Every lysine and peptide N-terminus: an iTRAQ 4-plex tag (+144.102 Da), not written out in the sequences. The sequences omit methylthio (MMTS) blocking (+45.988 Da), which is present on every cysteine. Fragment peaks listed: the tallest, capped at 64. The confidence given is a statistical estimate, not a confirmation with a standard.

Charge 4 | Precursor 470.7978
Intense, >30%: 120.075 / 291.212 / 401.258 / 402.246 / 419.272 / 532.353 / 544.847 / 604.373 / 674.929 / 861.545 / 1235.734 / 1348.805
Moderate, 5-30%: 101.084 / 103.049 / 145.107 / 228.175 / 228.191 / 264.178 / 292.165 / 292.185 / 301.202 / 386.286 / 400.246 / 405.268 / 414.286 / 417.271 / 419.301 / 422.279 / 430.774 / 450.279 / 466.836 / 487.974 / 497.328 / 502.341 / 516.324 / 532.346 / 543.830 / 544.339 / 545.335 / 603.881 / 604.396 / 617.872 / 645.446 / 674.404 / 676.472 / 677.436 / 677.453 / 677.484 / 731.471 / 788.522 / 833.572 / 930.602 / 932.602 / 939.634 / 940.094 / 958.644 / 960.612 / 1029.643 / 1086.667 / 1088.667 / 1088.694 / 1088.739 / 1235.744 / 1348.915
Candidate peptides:
* FLKPSVAGFLLQK (firm)
Precursor mass error: -2.1 ppm | Matched intensity: 40% | Cleavages seen: 10 of 12 | Neutral mass: 1879.162 Da | Residues whose order the peaks leave open: F1-L2, P4-S5
Fragment matches: y1 = 291.21, y2 = 419.27, y3 = 532.35, y4 = 645.45, b2 = 405.27, b3 = 677.45, b5 = 861.55, b6 = 960.61, b7^2 = 516.32, b8 = 1088.67, b8^2 = 544.85, b9 = 1235.74, b10 = 1348.81, b11^2 = 731.47, y2-NH3 = 402.25, y9-NH3^2 = 545.34, a1 = 264.18

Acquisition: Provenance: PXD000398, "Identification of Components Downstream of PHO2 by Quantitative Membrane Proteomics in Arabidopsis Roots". This sample is of Arabidopsis thaliana origin. Conditions of this sample: material: root; fraction: SCX fraction 48. Protease used: trypsin. The spectra were recorded on TripleTOF 5600.